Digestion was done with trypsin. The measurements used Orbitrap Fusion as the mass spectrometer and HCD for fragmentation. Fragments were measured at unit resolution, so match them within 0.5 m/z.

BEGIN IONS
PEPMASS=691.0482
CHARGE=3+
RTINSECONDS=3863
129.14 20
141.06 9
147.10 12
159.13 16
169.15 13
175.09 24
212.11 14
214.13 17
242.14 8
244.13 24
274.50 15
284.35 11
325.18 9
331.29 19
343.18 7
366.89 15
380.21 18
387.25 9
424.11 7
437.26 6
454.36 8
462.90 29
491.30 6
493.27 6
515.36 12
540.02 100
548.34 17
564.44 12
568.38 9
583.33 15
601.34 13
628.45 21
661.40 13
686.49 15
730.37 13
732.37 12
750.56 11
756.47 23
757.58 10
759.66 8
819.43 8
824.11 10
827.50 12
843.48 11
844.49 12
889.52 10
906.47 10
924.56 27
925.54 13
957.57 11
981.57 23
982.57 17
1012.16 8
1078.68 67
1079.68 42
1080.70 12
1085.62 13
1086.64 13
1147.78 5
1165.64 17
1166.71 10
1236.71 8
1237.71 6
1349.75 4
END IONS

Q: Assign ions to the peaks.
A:
387.25	y3+ +LVR
515.36	y4+ +Q
628.45	y5+ +L
756.47	y6+ +Q
827.50	y7+ +A
924.56	y8+ +P
462.90	y8++
981.57	y9+ +G
491.30	y9++
1078.68	y10+ +P
540.02	y10++
1165.64	y11+ +S
583.33	y11++
1236.71	y12+ +A
1349.75	y13+ +L
759.66	y15++ +PA
343.18	b4+
906.47	b10+
750.56	y15-H2O++
325.18	b4-H2O+
147.10	a2+
244.13	a3+
175.09	y1+ or b2+
757.58	y6+ 13C
925.54	y8+ 13C
982.57	y9+ 13C
1079.68	y10+ 13C
1166.71	y11+ 13C
1237.71	y12+ 13C

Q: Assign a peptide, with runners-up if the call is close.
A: SSPAPNPALASPGPAQLQLVR
Estimated probability: 99%

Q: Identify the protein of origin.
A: KN motif and ankyrin repeat domain-containing protein 3 (Kank3, Q9Z1P7), residues 166 to 186.

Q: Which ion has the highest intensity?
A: The peak at m/z 540.02 comes from y10++, that is, the last 10 residues (PGPAQLQLVR), charge 2+.

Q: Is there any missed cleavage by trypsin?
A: No.

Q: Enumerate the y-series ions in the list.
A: y3, y4, y5, y6, y7, y8, y9, y10, y11, y12, y13 and y15.